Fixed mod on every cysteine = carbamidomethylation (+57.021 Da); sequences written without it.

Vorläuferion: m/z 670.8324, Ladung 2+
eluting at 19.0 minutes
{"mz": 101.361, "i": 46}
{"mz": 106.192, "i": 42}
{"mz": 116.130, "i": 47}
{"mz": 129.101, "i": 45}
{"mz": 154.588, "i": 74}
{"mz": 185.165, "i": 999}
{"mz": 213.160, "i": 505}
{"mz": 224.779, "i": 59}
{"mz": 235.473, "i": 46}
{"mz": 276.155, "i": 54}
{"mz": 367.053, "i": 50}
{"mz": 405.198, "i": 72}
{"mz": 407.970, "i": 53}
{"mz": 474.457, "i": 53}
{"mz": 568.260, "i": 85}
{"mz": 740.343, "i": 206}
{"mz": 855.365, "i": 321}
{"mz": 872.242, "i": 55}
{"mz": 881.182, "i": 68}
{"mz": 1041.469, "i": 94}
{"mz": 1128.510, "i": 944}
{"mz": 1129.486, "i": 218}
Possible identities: {"IVSSVDATYEEK": "99%"}
Formula: C58H93N13O23
Monoisotopic mass: 1339.6507 Da
Mass error: -0.4 ppm
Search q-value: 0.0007
Neutral mass: 1339.650 Da
Order not shown by the fragments: I1-V2, S4-V5, A7-T8, E11-K12
Identified fragments:
129.101	y1-H2O
185.165	a2
213.160	b2
276.155	y2
405.198	y3
568.260	y4
740.343	y6
855.365	y7
1041.469	y9
1128.510	y10

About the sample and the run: Digest: trypsin. Measured on Q Exactive (HCD).